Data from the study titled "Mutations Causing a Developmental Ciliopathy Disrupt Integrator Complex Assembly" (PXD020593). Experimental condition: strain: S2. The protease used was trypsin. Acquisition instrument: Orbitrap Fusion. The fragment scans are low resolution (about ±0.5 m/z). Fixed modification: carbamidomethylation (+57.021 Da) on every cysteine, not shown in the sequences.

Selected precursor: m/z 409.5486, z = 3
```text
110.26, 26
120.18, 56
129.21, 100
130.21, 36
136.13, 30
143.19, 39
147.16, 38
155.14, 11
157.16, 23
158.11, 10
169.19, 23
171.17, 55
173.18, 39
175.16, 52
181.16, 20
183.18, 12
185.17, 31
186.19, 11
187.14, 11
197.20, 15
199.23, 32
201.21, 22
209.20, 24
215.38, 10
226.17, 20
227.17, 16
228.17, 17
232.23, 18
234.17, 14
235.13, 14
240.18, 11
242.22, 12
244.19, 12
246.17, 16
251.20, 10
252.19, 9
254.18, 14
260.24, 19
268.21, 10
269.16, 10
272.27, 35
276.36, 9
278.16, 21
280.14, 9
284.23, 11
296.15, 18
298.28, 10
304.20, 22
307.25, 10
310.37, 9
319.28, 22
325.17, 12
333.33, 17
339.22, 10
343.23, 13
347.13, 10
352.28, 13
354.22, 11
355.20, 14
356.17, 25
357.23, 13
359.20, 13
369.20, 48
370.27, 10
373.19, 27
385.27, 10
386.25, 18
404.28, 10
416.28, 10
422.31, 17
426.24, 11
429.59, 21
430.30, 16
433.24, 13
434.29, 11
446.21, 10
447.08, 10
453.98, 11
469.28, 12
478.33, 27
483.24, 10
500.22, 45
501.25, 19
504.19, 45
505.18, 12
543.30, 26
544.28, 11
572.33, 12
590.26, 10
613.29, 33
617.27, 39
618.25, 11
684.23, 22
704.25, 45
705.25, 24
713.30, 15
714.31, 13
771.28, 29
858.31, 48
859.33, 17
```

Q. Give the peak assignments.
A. y1 +R = 175.16 | y2 +G = 232.23 | y4 +MH = 500.22 | y5 +L = 613.29 | y6 +A = 684.23 | y7 +S = 771.28 | y7++ = 386.25 | y9++ +PS = 478.33 | b2 +VA = 171.17 | b6 = 543.30 | b3-H2O = 254.18 | a2 = 143.19 | a3 = 244.19 | y3++ or b4++ = 185.17 | b6++ or b3 = 272.27 | y3 or b4 = 369.20 | y8 or b9 = 858.31 | imm H = 110.26 | y4 13C = 501.25 | b6 13C = 544.28

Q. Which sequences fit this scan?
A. VATPSSALMHGR
ID confidence: 99%
Close rivals: none